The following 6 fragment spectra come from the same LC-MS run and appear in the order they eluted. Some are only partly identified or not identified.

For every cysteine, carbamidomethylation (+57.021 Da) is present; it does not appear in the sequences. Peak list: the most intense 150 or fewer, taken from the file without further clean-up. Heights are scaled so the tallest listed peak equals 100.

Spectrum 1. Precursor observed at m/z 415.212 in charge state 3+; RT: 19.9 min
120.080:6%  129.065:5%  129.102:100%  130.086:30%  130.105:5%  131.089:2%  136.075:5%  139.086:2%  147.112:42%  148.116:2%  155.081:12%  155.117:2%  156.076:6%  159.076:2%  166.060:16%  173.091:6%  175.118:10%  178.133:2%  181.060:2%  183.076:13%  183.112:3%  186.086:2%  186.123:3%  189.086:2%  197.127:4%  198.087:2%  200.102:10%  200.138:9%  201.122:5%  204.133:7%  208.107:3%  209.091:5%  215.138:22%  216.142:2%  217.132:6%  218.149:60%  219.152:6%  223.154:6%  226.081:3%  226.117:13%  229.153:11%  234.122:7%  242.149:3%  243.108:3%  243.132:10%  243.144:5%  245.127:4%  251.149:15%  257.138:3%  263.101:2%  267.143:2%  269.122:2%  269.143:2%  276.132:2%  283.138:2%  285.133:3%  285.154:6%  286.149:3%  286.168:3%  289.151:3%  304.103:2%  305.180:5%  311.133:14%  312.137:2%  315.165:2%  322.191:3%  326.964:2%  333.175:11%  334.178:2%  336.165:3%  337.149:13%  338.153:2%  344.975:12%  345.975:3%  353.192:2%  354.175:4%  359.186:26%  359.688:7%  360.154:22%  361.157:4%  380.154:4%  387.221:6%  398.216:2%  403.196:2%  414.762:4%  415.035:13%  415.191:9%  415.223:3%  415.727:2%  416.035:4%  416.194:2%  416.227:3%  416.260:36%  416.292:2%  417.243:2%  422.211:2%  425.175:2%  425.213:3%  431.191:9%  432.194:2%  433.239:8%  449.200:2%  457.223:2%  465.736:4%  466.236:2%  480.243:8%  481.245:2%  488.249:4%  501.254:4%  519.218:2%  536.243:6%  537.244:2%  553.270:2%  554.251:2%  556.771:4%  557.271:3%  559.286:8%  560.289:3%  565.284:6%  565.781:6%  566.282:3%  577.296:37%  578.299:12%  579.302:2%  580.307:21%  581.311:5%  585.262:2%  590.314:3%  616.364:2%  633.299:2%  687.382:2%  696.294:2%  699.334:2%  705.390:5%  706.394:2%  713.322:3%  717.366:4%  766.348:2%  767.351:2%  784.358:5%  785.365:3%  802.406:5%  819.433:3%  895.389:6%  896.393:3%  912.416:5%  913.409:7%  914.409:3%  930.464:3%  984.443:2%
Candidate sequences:
1) IEAQ(-17.03)NKPFDAK (0.40)
2) IEAQN(-17.03)KPFDAK (0.30)
Fragment assignments under the best match: 120.080 is F immonium | 129.102 is y1-H2O | 130.086 is y1-NH3 | 130.105 is y1-H2O M+1 | 131.089 is y1-NH3 M+1 | 147.112 is y1 | 148.116 is y1 M+1 | 200.138 is y2-H2O | 201.122 is y2-NH3 | 215.138 is a2 | 216.142 is a2 M+1 | 218.149 is y2 | 219.152 is y2 M+1 | 243.132 is b2 | 289.151 is y5++ | 315.165 is y3-H2O | 333.175 is y3 | 334.178 is y3 M+1 | 354.175 is int Q(-17.03)NK | 360.154 is int PFD | 361.157 is int PFD M+1 | 425.213 is int AQ(-17.03)NK | 431.191 is int PFDA | 432.194 is int PFDA M+1 | 457.223 is y8-NH3++ | 465.736 is y8++ | 466.236 is y8++ M+1 | 480.243 is y4 | 481.245 is y4 M+1 | 488.249 is int KPFD | 501.254 is y9++ | 556.771 is y10-H2O++ | 557.271 is y10-H2O++ M+1 | 559.286 is y5-H2O | 560.289 is y5-H2O M+1 | 577.296 is y5 | 578.299 is y5 M+1 | 579.302 is y5 M+2 | 687.382 is y6-H2O | 705.390 is y6 | 706.394 is y6 M+1 | 802.406 is y7-NH3 | 819.433 is y7 | 930.464 is y8

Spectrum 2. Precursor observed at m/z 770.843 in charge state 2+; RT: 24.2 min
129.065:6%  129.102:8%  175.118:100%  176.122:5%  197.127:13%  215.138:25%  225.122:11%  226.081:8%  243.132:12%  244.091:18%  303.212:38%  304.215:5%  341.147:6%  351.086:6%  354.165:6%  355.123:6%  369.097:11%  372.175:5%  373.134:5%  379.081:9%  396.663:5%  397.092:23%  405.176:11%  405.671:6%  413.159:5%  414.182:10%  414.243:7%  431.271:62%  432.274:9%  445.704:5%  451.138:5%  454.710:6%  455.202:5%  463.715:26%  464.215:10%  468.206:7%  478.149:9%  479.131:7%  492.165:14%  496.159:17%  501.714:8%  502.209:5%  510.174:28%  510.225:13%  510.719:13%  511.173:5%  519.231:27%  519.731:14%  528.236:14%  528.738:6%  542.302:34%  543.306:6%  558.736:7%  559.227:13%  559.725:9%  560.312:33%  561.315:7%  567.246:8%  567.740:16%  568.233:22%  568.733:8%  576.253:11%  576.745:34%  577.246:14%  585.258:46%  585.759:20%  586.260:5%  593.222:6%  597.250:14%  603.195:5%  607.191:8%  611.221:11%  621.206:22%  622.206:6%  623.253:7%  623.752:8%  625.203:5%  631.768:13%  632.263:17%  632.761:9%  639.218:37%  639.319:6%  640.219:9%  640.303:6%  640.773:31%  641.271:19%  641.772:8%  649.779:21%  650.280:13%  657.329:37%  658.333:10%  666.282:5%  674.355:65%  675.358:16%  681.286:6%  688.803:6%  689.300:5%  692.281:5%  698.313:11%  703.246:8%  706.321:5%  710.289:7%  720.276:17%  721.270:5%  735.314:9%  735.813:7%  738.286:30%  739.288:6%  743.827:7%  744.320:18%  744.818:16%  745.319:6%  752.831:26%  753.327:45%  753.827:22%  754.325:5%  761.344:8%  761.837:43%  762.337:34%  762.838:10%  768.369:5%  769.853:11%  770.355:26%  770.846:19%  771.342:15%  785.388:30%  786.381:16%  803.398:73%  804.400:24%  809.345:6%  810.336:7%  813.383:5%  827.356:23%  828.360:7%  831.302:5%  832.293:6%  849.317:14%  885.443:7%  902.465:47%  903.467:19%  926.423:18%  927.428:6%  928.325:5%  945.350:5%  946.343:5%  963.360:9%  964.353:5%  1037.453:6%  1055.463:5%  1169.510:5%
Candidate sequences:
1) ELENEVENEQKR + an aluminium ion in place of three protons (+23.958 Da) (site open) (0.90)
Fragment assignments: 175.118 is y1 | 176.122 is y1 M+1 | 215.138 is a2 | 225.122 is b2-H2O | 226.081 is int EN-H2O | 243.132 is b2 | 244.091 is int EN | 303.212 is y2 | 304.215 is y2 M+1 | 354.165 is b3-H2O | 355.123 is int ENE-H2O | 372.175 is b3 | 373.134 is int ENE | 379.081 is int ENE(+23.96)-H2O | 397.092 is int ENE(+23.96) | 414.243 is y3-NH3 | 431.271 is y3 | 432.274 is y3 M+1 | 468.206 is b4-H2O | 496.159 is int ENE(+23.96)V | 510.174 is int LENE(+23.96) | 519.231 is y8-H2O++ | 519.731 is y8-H2O++ M+1 | 528.236 is y8++ | 528.738 is y8++ M+1 | 542.302 is y4-H2O | 543.306 is y4-H2O M+1 | 560.312 is y4 | 561.315 is y4 M+1 | 576.253 is y9-H2O++ | 576.745 is y9-NH3++ | 577.246 is y9-NH3++ M+1 | 585.258 is y9++ | 585.759 is y9++ M+1 | 586.260 is y9++ M+2 | 611.221 is a5 | 621.206 is b5-H2O | 622.206 is b5-H2O M+1 | 639.218 is b5 | 640.219 is b5 M+1 | 640.773 is y10-H2O++ | 641.271 is y10-H2O++ M+1 | 641.772 is y10-H2O++ M+2 | 649.779 is y10++ | 650.280 is y10++ M+1 | 657.329 is y5-NH3 | 658.333 is y5-NH3 M+1 | 674.355 is y5 | 675.358 is y5 M+1 | 706.321 is y11++ | 710.289 is a6 | 720.276 is b6-H2O | 738.286 is b6 | 739.288 is b6 M+1 | 761.837 is prec-H2O++ | 762.337 is prec-H2O++ M+1 | 762.838 is prec-H2O++ M+2 | 770.846 is prec++ | 771.342 is prec++ M+1 | 785.388 is y6-H2O | 803.398 is y6 | 804.400 is y6 M+1 | 849.317 is b7-H2O | 885.443 is y7-NH3 | 902.465 is y7 | 903.467 is y7 M+1 | 963.360 is b8-H2O | 1037.453 is y8-H2O | 1055.463 is y8 | 1169.510 is y9

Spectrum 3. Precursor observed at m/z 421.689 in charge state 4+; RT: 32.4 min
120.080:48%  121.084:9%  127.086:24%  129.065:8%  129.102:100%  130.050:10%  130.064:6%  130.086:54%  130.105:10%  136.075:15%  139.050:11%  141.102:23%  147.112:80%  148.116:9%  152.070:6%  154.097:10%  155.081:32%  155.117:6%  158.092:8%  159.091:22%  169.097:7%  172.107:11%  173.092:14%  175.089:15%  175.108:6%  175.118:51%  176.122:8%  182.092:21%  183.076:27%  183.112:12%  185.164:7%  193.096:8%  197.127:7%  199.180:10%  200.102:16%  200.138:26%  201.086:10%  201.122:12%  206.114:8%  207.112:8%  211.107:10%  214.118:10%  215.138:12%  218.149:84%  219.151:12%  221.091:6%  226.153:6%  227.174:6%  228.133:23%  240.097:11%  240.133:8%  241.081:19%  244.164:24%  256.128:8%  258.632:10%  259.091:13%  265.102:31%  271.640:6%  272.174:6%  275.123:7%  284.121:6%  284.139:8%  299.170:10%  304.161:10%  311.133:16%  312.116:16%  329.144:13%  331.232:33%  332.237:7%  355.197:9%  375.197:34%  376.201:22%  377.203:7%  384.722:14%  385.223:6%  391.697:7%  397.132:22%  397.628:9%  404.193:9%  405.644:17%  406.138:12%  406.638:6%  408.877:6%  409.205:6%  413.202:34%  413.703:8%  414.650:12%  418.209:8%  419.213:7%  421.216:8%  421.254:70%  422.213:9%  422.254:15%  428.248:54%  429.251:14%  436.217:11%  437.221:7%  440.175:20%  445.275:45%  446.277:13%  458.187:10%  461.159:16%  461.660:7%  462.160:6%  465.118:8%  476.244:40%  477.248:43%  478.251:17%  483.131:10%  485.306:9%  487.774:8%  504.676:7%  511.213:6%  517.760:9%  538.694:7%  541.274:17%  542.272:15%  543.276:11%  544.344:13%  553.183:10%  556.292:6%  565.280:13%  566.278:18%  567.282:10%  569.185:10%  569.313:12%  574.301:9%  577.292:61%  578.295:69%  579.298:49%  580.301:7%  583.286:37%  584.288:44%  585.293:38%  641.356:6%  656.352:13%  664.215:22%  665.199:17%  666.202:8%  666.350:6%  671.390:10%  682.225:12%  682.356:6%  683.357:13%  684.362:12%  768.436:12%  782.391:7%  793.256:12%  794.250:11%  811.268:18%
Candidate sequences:
1) QAEEAEEQSNVNLAK with an aluminium ion in place of three protons (+23.958 Da); the site is not settled (0.90)
Fragment assignments: 129.102 is y1-H2O | 130.086 is y1-NH3 | 147.112 is y1 | 148.116 is y1 M+1 | 172.107 is a2 | 182.092 is b2-H2O | 183.076 is b2-NH3 | 200.102 is b2 | 200.138 is y2-H2O | 201.122 is y2-NH3 | 218.149 is y2 | 219.151 is y2 M+1 | 299.170 is int NLA | 311.133 is b3-H2O | 312.116 is b3-NH3 | 329.144 is b3 | 331.232 is y3 | 332.237 is y3 M+1 | 428.248 is y4-NH3 | 429.251 is y4-NH3 M+1 | 445.275 is y4 | 446.277 is y4 M+1 | 458.187 is int AEEQ | 465.118 is b4-NH3 | 483.131 is int EE(+23.96)AE | 544.344 is y5 | 553.183 is b5 | 566.278 is y10++ | 641.356 is y6-NH3 | 664.215 is b6-H2O | 665.199 is b6-NH3 | 666.202 is b6-NH3 M+1 | 682.225 is b6 | 793.256 is b7-H2O | 811.268 is b7

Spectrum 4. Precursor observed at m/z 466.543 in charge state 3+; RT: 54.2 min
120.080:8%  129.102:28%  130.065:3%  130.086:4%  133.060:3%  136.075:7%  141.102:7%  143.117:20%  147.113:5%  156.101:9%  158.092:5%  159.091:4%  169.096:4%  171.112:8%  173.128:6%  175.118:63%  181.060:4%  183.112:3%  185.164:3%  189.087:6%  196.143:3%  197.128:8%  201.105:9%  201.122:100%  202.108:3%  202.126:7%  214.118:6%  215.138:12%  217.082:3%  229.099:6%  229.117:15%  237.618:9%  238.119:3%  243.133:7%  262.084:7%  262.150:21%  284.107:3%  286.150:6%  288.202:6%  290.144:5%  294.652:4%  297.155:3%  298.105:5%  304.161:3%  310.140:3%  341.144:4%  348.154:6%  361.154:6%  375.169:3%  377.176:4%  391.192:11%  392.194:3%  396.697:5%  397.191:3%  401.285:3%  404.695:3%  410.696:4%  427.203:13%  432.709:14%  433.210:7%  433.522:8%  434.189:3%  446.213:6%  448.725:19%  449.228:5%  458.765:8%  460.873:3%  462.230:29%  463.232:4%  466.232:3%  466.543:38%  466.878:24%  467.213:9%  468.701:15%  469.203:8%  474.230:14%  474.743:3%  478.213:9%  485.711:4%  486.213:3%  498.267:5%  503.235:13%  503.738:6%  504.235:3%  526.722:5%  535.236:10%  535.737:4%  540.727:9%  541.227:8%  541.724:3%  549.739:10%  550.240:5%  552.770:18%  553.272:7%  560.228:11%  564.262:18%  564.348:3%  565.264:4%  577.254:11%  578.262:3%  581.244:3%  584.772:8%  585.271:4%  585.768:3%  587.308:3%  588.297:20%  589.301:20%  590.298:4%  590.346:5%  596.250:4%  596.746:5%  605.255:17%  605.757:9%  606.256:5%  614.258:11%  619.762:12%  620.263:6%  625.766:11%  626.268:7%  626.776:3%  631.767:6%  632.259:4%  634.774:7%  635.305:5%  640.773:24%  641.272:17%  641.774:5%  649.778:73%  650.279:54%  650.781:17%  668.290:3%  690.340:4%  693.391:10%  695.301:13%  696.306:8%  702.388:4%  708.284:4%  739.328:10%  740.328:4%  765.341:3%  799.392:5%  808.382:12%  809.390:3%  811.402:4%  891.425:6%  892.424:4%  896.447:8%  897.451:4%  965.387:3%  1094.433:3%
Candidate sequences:
1) VAEQELLDASER with a calcium ion in place of two protons (+37.947 Da); the site is not settled (0.90)
Fragment assignments: 143.117 is a2 | 158.092 is y1-NH3 | 171.112 is b2 | 175.118 is y1 | 286.150 is y2-H2O | 304.161 is y2 | 391.192 is y3 | 392.194 is y3 M+1 | 433.522 is y11+++ | 460.873 is prec-NH3+++ | 462.230 is y4 | 463.232 is y4 M+1 | 466.543 is prec+++ | 466.878 is prec+++ M+1 | 467.213 is prec+++ M+2 | 485.711 is y8++ | 486.213 is y8++ M+1 | 549.739 is y9++ | 550.240 is y9++ M+1 | 560.228 is y5-NH3 | 577.254 is y5 | 578.262 is y5 M+1 | 605.255 is y10-H2O++ | 605.757 is y10-H2O++ M+1 | 606.256 is y10-H2O++ M+2 | 614.258 is y10++ | 640.773 is y11-H2O++ | 641.272 is y11-H2O++ M+1 | 641.774 is y11-H2O++ M+2 | 649.778 is y11++ | 650.279 is y11++ M+1 | 650.781 is y11++ M+2 | 690.340 is y6 | 708.284 is b6

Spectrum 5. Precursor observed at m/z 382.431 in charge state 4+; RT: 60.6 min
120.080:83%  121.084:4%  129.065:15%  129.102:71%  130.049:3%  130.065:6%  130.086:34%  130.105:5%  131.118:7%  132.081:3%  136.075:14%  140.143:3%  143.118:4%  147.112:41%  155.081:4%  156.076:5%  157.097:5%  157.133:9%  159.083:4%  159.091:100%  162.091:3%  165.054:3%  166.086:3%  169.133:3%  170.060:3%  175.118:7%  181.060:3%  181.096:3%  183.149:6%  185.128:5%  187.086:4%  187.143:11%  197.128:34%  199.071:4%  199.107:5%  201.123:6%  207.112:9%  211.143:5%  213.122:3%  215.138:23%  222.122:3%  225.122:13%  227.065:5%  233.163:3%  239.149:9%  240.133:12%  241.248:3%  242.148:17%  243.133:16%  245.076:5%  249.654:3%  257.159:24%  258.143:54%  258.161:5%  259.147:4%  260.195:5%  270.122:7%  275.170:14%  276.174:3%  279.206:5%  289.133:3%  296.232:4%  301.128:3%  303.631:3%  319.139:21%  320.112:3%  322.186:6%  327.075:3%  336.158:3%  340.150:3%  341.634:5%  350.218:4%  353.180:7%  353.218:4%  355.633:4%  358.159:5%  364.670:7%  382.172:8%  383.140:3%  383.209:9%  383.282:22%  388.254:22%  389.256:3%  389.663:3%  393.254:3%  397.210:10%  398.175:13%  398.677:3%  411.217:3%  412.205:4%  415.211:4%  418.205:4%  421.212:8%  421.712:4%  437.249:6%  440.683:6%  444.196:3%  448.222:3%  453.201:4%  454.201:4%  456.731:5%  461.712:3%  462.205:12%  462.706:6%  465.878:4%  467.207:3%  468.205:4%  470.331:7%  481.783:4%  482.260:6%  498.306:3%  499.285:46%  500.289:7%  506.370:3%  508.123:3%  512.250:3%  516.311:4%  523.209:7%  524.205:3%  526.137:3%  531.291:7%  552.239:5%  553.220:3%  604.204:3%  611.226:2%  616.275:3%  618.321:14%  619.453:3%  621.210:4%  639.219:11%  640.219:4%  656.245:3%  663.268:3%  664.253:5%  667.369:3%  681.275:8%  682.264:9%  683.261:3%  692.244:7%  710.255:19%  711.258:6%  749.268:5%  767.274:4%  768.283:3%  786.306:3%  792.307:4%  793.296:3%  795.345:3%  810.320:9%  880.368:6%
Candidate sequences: no reliable match

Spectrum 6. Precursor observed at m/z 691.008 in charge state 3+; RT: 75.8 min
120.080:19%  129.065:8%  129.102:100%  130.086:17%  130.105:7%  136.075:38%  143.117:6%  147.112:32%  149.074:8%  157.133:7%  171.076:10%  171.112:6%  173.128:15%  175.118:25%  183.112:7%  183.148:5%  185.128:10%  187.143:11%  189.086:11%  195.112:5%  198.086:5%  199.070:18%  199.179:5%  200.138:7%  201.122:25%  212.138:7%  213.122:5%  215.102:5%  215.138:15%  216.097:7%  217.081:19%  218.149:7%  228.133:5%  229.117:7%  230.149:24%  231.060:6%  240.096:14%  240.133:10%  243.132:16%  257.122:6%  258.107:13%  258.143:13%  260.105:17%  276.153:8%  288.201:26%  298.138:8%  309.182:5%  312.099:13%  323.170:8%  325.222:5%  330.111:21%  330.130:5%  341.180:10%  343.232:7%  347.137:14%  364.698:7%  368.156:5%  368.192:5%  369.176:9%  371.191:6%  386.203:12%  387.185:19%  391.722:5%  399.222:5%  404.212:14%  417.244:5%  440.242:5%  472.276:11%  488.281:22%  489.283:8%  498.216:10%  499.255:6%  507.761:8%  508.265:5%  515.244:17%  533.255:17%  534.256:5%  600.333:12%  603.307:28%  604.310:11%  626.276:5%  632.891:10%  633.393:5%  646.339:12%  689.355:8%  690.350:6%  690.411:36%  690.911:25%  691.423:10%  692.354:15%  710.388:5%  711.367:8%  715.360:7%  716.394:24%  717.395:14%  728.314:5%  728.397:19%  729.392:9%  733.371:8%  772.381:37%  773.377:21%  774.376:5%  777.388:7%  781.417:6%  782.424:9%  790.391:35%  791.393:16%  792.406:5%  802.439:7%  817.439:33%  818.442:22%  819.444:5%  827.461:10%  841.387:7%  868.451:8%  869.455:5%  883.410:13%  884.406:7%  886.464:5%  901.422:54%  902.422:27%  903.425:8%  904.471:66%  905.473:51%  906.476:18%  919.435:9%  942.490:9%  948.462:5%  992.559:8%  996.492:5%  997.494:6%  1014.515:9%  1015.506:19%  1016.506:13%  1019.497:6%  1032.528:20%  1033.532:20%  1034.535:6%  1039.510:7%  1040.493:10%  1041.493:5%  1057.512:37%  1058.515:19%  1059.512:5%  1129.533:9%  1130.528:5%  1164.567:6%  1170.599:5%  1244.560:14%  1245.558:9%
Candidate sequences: no peptide assigned

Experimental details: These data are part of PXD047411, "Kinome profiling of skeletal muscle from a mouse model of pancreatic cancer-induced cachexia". The sample material stems from Mus musculus. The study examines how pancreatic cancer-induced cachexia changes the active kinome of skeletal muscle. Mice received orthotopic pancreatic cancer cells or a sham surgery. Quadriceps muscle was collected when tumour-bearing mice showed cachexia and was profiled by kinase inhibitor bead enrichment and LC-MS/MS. Sample conditions: strain: C57BL/6J; material: quadriceps muscle; extract: multiplexed kinase inhibitor bead enrichment. The sample was digested using trypsin. Peptides were fragmented with HCD and the spectra were recorded on Q Exactive HF.